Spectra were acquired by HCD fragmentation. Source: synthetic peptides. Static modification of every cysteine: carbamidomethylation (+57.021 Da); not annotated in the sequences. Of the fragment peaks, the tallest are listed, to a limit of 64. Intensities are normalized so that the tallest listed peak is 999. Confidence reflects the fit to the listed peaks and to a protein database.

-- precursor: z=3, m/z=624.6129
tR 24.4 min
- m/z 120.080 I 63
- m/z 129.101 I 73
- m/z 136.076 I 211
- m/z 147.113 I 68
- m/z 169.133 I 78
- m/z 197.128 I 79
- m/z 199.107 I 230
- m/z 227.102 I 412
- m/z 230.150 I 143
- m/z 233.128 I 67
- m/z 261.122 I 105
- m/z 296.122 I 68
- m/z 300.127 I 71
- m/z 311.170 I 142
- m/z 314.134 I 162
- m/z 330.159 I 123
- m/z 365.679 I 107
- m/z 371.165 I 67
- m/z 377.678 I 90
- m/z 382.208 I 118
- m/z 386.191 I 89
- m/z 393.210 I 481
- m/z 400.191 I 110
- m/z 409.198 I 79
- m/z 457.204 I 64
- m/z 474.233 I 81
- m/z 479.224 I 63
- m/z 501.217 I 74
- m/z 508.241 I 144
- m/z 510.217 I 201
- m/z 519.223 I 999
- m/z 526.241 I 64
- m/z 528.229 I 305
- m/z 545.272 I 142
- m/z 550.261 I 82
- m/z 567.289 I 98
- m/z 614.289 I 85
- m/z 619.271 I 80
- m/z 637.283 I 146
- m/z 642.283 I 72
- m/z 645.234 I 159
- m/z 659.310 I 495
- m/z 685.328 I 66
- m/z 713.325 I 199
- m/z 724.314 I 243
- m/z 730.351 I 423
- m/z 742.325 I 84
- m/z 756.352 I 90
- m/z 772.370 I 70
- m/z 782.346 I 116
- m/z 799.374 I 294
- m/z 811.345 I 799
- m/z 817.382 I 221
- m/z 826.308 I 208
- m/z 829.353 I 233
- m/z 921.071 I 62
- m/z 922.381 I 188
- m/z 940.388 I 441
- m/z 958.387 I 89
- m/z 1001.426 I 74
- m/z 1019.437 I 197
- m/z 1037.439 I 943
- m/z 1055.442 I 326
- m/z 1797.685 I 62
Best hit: YPVNANASPESSEDYTK (confidence 98%)
Elemental formula: C80H118N20O32
Error: -2.8 ppm
Explained intensity: 80%
Measured neutral mass: 1870.817 Da
Peak identities:
147.113  y1
526.241  y4
742.325  y6
829.353  y7
958.387  y8
1055.442  y9
528.229  y9++
261.122  b2
474.233  b4
545.272  b5
659.310  b6
730.351  b7
817.382  b8
129.101  y1-H2O
230.150  y2-H2O
393.210  y3-H2O
508.241  y4-H2O
637.283  y5-H2O
724.314  y6-H2O
811.345  y7-H2O
940.388  y8-H2O
1037.439  y9-H2O
519.223  y9-H2O++
457.204  b4-NH3
642.283  b6-NH3
713.325  b7-NH3
799.374  b8-H2O
233.128  a2
169.133  PV-CO internal
197.128  PV internal
199.107  PE-CO internal
227.102  PE internal
296.122  SPE-H2O internal
300.127  NAN internal
311.170  PVN internal
314.134  SPE internal
371.165  NANA internal
382.208  PVNA internal
567.289  PVNANA internal
645.234  PESSED internal
136.076  imm. Y